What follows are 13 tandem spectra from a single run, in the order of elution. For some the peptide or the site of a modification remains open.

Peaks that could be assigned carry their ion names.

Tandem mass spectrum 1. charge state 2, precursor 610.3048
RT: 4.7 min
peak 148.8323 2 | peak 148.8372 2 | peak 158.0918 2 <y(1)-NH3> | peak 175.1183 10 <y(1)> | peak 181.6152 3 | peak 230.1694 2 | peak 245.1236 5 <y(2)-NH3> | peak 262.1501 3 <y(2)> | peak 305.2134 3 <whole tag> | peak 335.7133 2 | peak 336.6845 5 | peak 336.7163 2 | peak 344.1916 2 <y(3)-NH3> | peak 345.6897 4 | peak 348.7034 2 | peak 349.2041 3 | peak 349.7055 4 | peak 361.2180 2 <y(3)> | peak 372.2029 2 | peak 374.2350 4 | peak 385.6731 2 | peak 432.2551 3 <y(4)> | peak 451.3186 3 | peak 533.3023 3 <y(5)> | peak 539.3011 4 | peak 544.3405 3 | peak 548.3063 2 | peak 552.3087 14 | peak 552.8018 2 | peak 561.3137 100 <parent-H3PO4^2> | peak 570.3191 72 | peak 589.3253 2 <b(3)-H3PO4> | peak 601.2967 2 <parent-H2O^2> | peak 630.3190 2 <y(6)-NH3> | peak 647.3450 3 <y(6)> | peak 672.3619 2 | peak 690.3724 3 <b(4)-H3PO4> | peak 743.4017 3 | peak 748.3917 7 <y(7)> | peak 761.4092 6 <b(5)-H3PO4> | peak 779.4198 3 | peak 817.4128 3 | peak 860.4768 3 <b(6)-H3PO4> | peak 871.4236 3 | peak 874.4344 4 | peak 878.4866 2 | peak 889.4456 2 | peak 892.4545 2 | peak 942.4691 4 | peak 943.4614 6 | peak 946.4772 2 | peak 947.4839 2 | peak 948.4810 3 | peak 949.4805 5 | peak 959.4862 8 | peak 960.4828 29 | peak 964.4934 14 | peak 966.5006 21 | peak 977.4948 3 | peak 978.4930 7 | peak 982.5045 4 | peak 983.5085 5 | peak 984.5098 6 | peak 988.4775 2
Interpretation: [TMTpro]-S[Phospho]TNTAVSR
Probability correct: 0.99

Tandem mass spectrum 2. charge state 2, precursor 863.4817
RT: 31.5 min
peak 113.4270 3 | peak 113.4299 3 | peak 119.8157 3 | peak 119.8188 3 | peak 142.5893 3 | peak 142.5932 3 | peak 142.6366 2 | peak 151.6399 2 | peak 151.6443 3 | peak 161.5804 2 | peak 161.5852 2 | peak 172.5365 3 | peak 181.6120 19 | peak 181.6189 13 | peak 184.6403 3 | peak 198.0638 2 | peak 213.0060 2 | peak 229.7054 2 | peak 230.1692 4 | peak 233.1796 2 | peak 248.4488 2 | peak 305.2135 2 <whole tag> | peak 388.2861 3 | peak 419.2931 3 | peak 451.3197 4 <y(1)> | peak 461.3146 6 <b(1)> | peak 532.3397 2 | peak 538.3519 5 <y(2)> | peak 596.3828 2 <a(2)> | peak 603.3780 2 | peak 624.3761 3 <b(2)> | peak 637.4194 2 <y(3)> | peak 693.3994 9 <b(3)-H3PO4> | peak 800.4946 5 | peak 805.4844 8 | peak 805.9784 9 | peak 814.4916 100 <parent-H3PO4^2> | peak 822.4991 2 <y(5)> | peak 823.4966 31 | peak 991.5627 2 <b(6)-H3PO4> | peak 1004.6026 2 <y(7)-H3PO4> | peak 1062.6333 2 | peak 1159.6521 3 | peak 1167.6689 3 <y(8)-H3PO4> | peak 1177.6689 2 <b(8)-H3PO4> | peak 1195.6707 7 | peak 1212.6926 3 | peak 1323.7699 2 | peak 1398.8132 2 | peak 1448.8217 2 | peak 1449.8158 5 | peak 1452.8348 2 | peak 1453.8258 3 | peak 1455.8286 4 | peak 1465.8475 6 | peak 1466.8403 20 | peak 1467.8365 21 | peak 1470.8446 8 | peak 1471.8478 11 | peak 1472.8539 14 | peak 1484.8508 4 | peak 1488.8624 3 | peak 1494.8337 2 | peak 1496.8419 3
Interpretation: [TMTpro]-RYS[Phospho]LGQVSK[TMTpro]
Probability correct: 0.99

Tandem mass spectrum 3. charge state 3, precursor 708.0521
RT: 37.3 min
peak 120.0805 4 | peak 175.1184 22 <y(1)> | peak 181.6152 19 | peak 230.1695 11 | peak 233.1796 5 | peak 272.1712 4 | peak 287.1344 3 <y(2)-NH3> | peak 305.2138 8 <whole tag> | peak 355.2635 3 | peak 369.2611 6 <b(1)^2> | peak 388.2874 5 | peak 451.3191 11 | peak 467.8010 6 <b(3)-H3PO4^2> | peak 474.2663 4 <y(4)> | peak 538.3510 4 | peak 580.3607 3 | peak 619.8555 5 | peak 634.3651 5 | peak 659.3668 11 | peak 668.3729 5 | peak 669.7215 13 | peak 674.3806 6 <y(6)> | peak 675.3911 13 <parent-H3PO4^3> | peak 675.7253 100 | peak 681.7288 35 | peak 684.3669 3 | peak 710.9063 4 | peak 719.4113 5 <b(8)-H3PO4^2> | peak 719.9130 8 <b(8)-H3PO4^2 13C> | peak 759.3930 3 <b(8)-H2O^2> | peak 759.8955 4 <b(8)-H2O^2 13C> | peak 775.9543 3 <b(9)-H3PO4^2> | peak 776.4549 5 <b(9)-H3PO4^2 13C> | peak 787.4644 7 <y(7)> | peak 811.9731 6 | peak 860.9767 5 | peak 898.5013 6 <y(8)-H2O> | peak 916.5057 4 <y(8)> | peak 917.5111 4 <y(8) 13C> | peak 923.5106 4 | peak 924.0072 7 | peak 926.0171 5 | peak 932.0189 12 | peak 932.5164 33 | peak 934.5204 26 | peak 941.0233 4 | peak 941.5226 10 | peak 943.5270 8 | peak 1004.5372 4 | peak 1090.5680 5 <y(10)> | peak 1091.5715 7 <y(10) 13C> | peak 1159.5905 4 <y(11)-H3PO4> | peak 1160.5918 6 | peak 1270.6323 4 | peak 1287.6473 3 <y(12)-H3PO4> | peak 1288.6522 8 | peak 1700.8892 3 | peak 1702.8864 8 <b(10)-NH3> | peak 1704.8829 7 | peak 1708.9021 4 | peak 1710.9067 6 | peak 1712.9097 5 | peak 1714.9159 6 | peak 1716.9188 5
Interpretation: [TMTpro]-K[TMTpro]QS[Phospho]SSEISLAVER
Probability correct: 0.98

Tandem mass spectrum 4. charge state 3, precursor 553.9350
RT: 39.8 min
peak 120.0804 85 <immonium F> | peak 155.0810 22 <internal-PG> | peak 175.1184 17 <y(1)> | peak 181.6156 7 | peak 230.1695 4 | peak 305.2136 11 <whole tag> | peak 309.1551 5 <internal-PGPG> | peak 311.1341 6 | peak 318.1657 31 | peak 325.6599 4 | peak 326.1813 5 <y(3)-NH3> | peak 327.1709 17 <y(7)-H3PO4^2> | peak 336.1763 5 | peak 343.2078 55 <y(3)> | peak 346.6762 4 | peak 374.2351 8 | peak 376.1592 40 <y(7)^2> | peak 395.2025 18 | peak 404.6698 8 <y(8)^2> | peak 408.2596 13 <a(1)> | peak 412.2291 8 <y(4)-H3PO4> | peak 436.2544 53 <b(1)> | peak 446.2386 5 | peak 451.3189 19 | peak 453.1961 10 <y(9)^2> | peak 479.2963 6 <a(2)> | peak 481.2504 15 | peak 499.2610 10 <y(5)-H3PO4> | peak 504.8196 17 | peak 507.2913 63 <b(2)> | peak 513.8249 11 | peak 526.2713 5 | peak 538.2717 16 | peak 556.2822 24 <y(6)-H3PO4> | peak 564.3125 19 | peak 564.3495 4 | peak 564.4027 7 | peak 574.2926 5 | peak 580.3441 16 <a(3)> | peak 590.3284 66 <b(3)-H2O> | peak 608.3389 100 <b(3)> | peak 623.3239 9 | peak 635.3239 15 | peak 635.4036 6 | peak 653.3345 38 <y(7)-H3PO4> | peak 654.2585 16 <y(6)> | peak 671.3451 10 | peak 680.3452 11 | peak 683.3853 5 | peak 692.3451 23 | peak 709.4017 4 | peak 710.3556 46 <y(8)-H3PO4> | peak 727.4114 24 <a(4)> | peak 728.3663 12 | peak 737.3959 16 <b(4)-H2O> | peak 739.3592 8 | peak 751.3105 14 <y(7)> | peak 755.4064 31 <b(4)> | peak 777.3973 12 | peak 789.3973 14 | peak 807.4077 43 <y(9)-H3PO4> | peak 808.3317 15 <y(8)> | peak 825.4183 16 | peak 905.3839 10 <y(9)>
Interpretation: [TMTpro]-MATFPGPGSS[Phospho]PAR
Probability correct: 0.95

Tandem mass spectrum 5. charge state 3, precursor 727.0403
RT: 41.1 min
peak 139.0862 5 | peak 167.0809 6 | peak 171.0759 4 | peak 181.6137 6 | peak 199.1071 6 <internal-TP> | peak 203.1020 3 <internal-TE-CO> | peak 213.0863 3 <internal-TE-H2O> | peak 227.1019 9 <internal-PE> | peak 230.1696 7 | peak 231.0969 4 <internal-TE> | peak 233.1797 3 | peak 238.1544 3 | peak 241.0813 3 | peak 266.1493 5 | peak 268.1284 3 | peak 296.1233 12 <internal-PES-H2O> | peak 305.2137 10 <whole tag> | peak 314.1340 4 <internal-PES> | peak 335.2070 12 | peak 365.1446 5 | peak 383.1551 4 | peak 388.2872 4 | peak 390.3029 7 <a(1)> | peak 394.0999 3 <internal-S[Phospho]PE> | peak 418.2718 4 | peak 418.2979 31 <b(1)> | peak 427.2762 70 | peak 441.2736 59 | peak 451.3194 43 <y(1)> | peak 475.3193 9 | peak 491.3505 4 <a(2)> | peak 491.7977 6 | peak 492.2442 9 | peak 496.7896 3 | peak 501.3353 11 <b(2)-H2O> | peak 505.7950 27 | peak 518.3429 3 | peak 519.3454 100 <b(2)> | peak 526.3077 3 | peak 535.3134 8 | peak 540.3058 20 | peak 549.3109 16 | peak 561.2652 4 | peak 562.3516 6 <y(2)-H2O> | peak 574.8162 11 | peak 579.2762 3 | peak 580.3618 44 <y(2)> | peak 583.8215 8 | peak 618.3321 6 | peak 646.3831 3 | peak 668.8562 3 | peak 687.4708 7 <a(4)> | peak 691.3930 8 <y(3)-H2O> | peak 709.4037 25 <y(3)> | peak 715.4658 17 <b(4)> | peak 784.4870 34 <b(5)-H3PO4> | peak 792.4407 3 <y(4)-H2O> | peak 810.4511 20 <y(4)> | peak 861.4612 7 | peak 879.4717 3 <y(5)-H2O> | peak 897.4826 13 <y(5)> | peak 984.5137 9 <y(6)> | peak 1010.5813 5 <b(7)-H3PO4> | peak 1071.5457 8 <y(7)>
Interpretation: [TMTpro]-LTPVS[Phospho]PESSSTEEK[TMTpro]
Probability correct: 0.99

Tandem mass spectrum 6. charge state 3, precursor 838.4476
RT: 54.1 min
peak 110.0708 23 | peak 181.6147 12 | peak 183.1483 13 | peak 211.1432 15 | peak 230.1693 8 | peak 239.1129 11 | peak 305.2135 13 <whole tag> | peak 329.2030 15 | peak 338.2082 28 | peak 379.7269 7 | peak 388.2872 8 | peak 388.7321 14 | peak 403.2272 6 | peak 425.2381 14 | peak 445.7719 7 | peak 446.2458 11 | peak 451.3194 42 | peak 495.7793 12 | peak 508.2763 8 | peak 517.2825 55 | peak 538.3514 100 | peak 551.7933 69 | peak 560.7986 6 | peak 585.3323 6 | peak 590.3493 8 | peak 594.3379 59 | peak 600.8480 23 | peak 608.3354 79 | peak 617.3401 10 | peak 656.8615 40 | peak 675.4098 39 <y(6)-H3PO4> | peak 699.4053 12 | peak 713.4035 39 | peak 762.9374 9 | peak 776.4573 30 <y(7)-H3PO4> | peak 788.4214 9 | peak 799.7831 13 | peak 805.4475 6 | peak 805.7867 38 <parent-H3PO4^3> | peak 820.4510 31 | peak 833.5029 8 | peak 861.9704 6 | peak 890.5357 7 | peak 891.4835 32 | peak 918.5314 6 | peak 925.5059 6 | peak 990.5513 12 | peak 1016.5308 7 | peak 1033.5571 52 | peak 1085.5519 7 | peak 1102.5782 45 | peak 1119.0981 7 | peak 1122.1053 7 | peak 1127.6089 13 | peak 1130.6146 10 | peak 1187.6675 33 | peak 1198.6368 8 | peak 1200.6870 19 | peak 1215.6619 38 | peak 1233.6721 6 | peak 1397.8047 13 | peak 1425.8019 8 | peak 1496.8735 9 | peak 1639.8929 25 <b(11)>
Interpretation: [TMTpro]-LSVLQDY[Phospho]IILPTIT[Phospho]IFTV
Probability correct: 0.40
Other candidates: [TMTpro]-LSVLQDY[Phospho]IILPT[Phospho]ITIFTV (0.10)
The peaks do not settle the modification site.

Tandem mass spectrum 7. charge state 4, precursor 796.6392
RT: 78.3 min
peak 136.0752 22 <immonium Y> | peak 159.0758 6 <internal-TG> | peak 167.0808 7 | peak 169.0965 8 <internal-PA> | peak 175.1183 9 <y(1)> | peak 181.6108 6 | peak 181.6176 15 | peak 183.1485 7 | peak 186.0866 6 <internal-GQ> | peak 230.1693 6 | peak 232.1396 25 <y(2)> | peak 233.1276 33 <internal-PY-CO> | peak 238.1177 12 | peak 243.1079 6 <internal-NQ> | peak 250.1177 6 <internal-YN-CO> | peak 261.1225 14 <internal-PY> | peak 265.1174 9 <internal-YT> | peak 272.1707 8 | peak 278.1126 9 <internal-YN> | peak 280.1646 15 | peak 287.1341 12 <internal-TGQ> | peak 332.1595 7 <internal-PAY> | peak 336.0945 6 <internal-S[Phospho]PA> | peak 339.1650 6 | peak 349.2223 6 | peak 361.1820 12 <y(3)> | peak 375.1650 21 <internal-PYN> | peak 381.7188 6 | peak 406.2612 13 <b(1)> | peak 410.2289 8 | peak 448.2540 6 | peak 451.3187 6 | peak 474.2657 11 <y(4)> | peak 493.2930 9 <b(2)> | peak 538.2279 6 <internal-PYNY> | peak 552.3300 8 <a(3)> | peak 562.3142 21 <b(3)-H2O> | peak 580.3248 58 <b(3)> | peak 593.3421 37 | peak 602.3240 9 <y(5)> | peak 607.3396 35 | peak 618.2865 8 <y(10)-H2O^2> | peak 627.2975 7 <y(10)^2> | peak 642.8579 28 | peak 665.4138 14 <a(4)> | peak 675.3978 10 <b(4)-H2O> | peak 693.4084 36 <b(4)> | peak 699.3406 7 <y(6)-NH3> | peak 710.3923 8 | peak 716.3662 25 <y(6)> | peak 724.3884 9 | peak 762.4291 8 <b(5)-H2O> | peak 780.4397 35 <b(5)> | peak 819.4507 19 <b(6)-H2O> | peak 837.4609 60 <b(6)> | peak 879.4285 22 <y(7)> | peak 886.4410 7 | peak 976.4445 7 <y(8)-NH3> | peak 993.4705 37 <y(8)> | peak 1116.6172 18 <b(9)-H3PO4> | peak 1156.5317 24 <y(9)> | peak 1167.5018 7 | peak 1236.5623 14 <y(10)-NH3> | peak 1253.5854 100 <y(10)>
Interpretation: [TMTpro]-TSSISGPLS[Phospho]PAYTGQVPYNYNQLEGR
Probability correct: 0.98

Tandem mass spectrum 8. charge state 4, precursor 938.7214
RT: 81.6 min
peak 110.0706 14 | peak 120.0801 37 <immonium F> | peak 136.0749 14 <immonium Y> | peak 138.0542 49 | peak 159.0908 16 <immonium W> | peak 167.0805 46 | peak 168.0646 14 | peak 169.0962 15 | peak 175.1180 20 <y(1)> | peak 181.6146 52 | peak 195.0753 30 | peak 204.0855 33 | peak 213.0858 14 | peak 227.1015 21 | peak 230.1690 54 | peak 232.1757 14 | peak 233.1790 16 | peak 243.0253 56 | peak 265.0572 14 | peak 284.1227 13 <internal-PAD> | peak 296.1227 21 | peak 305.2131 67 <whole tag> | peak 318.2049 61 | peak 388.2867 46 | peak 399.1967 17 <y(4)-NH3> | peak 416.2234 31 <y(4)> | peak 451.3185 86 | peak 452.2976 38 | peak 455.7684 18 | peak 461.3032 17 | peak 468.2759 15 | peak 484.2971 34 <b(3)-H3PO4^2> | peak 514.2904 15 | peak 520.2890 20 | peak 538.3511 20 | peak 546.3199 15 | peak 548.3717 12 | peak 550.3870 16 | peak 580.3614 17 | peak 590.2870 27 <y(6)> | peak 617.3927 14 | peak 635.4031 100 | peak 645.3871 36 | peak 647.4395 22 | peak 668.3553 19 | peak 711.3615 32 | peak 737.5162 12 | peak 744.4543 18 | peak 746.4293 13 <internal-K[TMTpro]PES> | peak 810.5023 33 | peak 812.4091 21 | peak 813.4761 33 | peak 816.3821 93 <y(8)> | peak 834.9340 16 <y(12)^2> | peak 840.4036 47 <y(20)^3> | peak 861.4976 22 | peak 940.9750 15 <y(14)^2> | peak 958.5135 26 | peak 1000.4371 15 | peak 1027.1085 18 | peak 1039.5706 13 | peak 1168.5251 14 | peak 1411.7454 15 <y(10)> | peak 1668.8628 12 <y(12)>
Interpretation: [TMTpro]-M[Oxidation]K[TMTpro]T[Phospho]PADTGFAFPDWAYK[TMTpro]PESSPGSR
Probability correct: 0.85

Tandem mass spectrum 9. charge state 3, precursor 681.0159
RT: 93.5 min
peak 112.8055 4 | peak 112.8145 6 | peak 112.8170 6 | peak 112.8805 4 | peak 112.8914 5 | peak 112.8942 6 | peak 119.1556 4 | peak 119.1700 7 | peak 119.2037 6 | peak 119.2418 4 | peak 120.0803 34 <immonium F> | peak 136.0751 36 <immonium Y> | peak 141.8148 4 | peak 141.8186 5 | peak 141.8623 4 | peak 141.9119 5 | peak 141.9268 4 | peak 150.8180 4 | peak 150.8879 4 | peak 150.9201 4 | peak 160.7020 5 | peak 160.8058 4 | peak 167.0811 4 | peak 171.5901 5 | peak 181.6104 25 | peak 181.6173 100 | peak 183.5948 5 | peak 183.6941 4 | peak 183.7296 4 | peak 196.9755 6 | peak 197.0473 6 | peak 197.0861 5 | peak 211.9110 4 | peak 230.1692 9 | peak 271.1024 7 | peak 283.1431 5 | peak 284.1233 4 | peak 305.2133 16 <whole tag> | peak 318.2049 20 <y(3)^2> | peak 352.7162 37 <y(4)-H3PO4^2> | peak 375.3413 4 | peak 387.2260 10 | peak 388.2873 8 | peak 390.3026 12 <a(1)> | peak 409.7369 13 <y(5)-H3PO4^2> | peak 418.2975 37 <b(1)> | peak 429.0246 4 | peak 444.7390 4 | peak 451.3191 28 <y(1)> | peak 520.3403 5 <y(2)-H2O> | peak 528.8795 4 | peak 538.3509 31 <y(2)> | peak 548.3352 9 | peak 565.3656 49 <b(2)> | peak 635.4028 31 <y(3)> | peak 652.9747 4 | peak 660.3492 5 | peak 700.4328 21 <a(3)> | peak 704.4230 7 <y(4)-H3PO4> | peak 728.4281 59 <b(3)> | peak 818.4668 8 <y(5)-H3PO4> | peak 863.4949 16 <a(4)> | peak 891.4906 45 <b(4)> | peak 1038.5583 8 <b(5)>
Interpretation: [TMTpro]-IFYYFSNS[Phospho]PSK[TMTpro]
Probability correct: 0.98

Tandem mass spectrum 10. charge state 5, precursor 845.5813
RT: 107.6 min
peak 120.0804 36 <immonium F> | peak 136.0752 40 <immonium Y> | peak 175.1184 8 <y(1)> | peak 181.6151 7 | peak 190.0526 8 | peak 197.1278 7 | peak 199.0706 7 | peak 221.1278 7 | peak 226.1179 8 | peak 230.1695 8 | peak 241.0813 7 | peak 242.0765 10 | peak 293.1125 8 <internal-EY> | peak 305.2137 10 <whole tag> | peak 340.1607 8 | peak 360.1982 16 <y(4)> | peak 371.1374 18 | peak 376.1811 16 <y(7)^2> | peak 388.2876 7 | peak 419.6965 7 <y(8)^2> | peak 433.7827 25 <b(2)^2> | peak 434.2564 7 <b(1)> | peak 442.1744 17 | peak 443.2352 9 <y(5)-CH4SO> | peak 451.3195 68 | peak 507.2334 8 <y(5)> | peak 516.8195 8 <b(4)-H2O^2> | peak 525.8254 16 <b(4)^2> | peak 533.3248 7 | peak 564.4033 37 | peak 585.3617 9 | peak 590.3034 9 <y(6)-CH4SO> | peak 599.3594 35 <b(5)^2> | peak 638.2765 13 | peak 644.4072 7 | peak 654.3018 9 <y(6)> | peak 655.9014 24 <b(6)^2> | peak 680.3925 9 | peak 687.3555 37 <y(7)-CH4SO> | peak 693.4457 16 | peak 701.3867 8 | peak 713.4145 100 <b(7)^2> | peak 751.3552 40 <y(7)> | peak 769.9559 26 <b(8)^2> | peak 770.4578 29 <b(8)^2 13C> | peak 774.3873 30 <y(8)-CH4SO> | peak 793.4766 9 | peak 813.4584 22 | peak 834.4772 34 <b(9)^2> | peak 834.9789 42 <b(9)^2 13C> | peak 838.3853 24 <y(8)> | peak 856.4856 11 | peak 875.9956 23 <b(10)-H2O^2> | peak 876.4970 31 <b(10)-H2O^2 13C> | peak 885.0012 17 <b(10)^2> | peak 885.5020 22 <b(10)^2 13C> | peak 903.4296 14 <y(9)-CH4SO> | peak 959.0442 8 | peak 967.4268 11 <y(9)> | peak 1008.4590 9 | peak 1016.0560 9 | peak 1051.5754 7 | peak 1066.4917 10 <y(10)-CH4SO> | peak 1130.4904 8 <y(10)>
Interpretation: [TMTpro]-EK[TMTpro]PSFIDLETFNAGS[Phospho]DVGSDS[Phospho]EYESPFM[Oxidation]GGAR
Probability correct: 0.25
Other candidates: [TMTpro]-EK[TMTpro]PSFIDLETFNAGSDVGS[Phospho]DS[Phospho]EYESPFM[Oxidation]GGAR (0.20); [TMTpro]-EK[TMTpro]PSFIDLETFNAGS[Phospho]DVGS[Phospho]DSEYESPFM[Oxidation]GGAR (0.20); [TMTpro]-EK[TMTpro]PSFIDLET[Phospho]FNAGS[Phospho]DVGSDSEYESPFM[Oxidation]GGAR (0.10)
The peaks do not settle the modification site.

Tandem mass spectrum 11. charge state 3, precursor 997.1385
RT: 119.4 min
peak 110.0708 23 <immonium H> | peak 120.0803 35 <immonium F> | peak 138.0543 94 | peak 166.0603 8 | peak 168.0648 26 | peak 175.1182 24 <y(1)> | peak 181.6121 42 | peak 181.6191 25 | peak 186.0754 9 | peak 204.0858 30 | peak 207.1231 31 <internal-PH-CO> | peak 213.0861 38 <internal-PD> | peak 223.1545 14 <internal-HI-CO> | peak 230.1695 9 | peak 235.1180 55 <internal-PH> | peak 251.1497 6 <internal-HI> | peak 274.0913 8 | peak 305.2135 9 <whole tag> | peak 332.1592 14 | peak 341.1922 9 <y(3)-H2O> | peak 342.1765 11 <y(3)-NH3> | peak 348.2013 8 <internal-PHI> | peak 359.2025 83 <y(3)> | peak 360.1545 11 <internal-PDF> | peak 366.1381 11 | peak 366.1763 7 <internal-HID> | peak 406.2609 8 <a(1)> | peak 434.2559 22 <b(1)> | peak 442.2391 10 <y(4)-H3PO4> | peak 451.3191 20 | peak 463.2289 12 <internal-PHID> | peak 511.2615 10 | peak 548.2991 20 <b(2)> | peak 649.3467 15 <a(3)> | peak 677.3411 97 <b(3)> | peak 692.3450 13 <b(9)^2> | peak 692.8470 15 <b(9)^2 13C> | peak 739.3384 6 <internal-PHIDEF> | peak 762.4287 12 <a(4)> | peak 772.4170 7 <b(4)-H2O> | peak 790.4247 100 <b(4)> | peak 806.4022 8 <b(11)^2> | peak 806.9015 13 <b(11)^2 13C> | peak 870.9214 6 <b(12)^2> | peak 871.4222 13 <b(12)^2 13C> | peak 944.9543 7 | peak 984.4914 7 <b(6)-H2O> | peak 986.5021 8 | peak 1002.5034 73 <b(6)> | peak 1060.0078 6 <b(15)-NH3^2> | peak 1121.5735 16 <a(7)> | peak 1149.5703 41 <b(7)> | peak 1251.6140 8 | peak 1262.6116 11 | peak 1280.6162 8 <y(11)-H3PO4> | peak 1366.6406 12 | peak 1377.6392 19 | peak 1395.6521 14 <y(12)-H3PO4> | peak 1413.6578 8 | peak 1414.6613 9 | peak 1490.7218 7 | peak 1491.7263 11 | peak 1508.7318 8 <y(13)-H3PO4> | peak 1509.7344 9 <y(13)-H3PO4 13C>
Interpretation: [TMTpro]-ENELPDFPHIDEFFTLNST[Phospho]PSR
Probability correct: 0.85
Other candidates: [TMTpro]-ENELPDFPHIDEFFT[Phospho]LNSTPSR (0.10); [TMTpro]-ENELPDFPHIDEFFTLNS[Phospho]TPSR (0.05)
The peaks do not settle the modification site.

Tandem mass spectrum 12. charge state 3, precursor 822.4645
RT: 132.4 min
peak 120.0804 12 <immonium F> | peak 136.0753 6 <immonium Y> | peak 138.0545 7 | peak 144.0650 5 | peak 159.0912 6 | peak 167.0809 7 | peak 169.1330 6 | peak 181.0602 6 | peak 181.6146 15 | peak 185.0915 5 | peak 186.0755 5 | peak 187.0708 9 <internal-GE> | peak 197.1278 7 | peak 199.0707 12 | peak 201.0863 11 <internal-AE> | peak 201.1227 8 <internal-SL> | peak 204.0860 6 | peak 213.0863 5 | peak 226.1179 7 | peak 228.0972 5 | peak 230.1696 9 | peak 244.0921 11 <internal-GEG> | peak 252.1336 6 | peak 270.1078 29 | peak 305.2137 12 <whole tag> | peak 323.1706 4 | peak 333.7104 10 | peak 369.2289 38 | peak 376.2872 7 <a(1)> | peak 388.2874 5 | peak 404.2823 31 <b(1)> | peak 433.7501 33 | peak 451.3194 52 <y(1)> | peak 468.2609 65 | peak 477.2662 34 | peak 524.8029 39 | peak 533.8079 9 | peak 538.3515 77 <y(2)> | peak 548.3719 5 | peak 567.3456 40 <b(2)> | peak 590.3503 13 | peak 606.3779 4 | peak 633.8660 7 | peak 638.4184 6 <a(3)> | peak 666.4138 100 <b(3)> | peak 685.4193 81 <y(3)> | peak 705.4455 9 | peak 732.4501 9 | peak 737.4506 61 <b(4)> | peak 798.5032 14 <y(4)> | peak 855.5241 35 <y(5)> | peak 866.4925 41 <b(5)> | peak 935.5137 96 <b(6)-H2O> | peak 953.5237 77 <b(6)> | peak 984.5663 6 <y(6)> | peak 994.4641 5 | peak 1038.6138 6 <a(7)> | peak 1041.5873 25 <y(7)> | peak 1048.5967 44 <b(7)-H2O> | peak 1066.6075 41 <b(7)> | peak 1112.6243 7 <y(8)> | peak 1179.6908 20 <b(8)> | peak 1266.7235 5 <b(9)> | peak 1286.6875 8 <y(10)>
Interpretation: [TMTpro]-VYVAESLISSAGEGLFSK[TMTpro]
Probability correct: 0.99

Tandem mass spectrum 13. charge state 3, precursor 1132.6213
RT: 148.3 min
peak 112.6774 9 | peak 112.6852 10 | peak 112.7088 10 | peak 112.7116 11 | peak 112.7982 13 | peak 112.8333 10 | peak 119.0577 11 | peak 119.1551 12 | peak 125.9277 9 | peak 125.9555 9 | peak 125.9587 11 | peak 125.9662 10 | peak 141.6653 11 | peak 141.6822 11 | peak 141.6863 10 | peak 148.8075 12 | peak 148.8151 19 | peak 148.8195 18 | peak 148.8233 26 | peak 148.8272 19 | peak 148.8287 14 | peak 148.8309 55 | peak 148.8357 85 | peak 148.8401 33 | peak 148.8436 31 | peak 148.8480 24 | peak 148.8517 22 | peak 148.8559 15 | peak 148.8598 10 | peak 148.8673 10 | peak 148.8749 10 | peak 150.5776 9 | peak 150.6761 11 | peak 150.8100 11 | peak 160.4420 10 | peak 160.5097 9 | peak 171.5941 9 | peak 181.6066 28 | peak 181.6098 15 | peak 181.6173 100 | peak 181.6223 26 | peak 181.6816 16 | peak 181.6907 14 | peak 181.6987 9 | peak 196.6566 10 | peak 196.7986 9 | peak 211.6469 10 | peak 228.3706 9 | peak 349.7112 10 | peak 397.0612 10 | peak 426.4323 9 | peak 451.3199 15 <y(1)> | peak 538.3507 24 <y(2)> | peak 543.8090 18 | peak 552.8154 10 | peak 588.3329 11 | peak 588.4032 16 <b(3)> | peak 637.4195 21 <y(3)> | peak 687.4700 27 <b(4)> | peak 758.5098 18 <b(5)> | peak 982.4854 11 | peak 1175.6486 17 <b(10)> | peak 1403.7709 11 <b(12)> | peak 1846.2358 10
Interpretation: [TMTpro]-GILVASDSGAVELWELDENETLIVSK[TMTpro]
Probability correct: 0.90

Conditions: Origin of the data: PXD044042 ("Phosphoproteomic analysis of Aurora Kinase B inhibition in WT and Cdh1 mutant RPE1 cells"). In terms of species, the sample is from Homo sapiens. Experimental condition: strain: RPE1; material: cells; tmt mix: wild type and Cdh1 mutant, barasertib and untreated. The digest was prepared with trypsin. Instrument: Orbitrap Eclipse, HCD.